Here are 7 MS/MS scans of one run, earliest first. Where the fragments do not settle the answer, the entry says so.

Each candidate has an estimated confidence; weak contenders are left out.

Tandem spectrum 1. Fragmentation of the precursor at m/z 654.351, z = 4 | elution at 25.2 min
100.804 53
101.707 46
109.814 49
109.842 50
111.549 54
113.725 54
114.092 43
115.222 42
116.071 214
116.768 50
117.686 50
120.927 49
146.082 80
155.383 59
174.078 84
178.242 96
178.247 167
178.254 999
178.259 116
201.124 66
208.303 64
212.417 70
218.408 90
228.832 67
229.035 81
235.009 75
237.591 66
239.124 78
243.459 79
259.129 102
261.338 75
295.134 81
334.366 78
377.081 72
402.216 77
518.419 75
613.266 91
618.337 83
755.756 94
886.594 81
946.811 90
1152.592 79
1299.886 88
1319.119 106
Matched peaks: -
Putative IDs: unknown

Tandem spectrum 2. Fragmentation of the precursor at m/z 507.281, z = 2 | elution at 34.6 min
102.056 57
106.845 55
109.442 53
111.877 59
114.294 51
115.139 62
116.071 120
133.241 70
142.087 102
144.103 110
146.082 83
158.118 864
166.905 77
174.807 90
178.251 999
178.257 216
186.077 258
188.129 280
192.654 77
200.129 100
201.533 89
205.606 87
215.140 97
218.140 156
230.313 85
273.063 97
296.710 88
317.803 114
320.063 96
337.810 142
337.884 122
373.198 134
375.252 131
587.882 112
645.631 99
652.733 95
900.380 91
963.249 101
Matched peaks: -
Putative IDs: unidentified

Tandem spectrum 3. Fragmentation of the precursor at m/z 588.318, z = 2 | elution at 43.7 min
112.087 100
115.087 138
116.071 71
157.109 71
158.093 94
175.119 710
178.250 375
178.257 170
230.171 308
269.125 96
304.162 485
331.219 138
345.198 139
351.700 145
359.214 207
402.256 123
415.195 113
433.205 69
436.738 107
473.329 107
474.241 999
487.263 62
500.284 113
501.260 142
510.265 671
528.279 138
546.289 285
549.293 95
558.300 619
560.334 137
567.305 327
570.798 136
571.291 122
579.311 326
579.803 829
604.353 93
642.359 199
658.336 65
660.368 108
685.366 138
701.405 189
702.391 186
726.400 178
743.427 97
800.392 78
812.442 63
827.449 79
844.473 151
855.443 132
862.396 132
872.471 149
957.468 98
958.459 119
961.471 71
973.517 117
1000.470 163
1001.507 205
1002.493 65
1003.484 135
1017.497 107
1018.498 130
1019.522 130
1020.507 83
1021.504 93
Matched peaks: 175.119 -> y1, 304.162 -> y2, 433.205 -> y3, 702.391 -> y5, 351.700 -> y5^2+, 359.214 -> b1, 474.241 -> b2, 743.427 -> b4, 872.471 -> b5, 436.738 -> b5^2+, 1001.507 -> b6, 501.260 -> b6^2+, 157.109 -> y1-H2O, 158.093 -> y1-NH3, 415.195 -> y3-H2O, 571.291 -> y4-H2O, 685.366 -> y5-NH3, 800.392 -> y6-NH3, 726.400 -> b4-NH3, 855.443 -> b5-NH3, 331.219 -> a1, 844.473 -> a5, 973.517 -> a6, 579.311 -> precursor-H2O^2+, 579.803 -> precursor-NH3^2+, 528.279 -> internal-LREE, 112.087 -> imm R-NH3, 230.171 -> intact tag
Putative IDs: {"(tmt)-EDLREER": "70%"}

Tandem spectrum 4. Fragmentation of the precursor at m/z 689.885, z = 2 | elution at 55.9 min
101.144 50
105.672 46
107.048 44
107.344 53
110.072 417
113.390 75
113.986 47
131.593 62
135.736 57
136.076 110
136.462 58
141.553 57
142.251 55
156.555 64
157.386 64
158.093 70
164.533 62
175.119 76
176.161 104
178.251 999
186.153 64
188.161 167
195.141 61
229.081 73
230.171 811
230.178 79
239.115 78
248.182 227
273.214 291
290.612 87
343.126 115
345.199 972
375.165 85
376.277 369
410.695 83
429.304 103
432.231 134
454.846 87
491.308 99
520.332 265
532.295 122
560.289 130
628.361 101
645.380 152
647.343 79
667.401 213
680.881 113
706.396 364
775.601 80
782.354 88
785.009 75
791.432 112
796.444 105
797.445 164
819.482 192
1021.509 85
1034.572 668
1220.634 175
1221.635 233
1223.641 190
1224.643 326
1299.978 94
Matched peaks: -
Putative IDs: none found

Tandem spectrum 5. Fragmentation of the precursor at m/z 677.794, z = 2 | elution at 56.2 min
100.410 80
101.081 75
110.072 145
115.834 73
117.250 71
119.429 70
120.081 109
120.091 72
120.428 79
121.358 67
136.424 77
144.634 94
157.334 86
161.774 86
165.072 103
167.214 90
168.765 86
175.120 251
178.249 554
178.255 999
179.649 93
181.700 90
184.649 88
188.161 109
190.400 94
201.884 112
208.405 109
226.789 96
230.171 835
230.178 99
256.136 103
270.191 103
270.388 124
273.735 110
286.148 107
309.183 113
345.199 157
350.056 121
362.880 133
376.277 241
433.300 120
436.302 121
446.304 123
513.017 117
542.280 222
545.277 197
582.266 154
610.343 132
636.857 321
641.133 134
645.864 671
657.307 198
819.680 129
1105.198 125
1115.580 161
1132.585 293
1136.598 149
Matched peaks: -
Putative IDs: unassigned

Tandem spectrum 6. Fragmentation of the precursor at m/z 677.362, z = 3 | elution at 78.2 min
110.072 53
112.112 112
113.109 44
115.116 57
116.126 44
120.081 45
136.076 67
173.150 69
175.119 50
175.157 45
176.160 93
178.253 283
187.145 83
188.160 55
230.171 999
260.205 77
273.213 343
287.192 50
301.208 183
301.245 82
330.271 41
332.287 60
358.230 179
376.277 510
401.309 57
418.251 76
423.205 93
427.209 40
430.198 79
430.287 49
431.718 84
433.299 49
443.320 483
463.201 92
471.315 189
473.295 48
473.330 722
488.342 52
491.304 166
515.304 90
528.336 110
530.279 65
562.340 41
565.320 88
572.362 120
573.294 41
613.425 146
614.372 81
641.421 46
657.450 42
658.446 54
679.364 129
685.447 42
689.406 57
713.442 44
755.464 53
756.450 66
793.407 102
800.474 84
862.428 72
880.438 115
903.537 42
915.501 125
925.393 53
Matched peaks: -
Putative IDs: unknown

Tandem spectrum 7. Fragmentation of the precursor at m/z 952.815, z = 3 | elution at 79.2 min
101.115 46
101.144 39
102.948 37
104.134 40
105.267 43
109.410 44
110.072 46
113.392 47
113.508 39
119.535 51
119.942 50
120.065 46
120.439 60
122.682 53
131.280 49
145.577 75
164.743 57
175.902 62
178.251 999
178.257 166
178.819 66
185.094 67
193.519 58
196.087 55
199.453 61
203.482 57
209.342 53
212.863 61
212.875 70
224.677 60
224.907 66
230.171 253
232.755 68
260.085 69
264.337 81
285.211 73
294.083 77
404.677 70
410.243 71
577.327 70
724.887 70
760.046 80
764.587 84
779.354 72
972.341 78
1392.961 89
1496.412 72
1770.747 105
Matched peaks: -
Putative IDs: none found

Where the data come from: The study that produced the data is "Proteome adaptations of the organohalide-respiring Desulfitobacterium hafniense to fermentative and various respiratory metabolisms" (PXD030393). The sample comes from Desulfitobacterium hafniense DCB-2. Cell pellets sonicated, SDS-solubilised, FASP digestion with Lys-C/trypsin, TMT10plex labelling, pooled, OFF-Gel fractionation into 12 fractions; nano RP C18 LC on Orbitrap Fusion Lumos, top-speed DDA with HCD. Digestion of the proteins employed trypsin. Instrument = Orbitrap Fusion Lumos; fragmentation = HCD.